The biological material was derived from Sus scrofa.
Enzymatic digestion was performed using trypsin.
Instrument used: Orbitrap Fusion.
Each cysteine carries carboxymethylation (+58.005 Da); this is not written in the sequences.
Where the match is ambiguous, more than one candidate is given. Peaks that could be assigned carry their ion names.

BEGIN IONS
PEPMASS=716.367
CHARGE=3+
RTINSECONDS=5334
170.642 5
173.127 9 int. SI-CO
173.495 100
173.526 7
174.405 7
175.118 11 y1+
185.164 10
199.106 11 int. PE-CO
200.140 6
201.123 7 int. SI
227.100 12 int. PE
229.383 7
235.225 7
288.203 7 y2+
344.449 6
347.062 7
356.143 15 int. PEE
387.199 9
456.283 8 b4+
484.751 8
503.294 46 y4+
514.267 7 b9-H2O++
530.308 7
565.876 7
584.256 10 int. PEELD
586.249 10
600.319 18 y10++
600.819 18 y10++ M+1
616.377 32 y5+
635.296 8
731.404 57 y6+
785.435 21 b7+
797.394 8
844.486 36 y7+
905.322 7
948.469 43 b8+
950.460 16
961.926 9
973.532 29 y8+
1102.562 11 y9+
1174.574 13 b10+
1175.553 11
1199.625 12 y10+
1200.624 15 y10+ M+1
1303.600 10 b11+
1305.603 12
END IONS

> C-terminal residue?
The residue is arginine (R).

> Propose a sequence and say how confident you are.
KLDVSIEM(diox)PEELDISQLR, probability 90%